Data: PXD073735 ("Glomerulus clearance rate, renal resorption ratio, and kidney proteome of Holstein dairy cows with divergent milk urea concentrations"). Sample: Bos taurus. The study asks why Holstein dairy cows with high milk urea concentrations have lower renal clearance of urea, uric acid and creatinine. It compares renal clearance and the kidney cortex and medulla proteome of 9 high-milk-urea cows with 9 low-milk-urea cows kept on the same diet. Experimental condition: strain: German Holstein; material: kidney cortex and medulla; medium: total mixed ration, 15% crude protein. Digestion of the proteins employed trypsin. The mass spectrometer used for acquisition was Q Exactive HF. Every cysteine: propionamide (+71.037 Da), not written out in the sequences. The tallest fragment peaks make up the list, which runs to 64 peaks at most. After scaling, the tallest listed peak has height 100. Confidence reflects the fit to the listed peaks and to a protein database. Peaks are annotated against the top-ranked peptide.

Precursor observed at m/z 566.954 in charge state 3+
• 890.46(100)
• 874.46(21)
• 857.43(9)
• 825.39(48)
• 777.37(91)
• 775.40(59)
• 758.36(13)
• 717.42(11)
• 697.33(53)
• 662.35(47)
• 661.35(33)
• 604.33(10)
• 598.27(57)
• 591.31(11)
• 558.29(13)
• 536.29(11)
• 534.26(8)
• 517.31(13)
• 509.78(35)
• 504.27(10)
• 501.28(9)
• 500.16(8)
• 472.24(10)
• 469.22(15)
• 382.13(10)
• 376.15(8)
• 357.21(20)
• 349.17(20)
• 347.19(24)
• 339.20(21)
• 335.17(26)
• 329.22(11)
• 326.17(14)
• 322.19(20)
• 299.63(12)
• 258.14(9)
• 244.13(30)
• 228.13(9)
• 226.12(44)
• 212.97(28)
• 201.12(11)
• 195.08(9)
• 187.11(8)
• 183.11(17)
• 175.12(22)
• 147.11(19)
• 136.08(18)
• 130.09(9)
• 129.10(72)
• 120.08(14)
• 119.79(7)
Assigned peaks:
- 147.11: y1
- 347.19: y3
- 604.33: y6
- 661.35: y7
- 775.40: y8
- 874.46: y9
- 322.19: b3
- 469.22: b4
- 598.27: b5
- 299.63: b5^2
- 697.33: b6
- 349.17: b6^2
- 825.39: b7
- 129.10: y1-18
- 130.09: y1-17
- 258.14: y2-18
- 758.36: y8-17
- 857.43: y9-17
- 534.26: b5-64
- 376.15: int(M(+15.99)EV)
Leading candidate: AHLM(+15.99)EVQVNGGTVAEK
Assignment confidence: secure, 99%
Share of listed intensity explained: 43%; Bond coverage: 10 of 15; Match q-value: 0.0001; From protein: Large ribosomal subunit protein uL3 (RPL3, P39872); Location: 178-193; Neutral mass: 1697.840 Da; Stretches of unproven order: A1-L3, G11-V13, A14-E15